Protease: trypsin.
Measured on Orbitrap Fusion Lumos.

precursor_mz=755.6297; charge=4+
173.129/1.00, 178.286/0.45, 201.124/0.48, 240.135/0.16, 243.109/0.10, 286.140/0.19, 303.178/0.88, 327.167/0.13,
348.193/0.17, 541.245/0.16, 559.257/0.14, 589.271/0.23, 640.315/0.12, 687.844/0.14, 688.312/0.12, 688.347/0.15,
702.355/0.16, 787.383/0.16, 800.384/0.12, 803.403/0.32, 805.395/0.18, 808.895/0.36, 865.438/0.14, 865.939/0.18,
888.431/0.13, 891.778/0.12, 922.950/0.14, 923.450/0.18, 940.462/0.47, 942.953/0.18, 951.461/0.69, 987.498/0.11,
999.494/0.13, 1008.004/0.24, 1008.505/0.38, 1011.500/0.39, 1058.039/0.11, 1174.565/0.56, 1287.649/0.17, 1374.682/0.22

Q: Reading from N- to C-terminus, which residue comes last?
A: R, that is, arginine.

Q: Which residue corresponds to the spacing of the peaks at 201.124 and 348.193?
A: Peak-to-peak difference 147.069; matches phenylalanine (F), residue mass 147.068.

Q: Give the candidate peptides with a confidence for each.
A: SIFPAASMTVLGDINQSIYAHTINGDQR
Estimated probability: 98%

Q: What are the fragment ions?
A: a2 173.129 | b2 201.124 | int(PAA) 240.135 | int(NQ) 243.109 | int(LGD) 286.140 | y2 303.178 | int(PAAS) 327.167 | b3 348.193 | int(PAASMT) 559.257 | y5 589.271 | y12++ 687.844 | y12++ isotope 688.347 | y6 702.355 | b8-H2O 787.383 | y14-NH3++ 800.384 | y7 803.403 | b8 805.395 | y14++ 808.895 | y15++ 865.438 | y15++ isotope 865.939 | b9-H2O 888.431 | y16++ 922.950 | y16++ isotope 923.450 | y8 940.462 | y17-NH3++ 942.953 | y17++ 951.461 | b10-H2O 987.498 | y18-NH3++ 999.494 | y18++ 1008.004 | y18++ isotope 1008.505 | y9 1011.500 | y10 1174.565 | y11 1287.649 | y12 1374.682

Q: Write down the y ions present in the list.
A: y2, y5, y6, y7, y8, y9, y10, y11, y12, y14, y15, y16, y17 and y18.

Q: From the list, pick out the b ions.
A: b2, b3 and b8.

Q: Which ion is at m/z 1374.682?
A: The peak at m/z 1374.682 is assigned to y12, which represents the last 12 residues (SIYAHTINGDQR), charge 1+.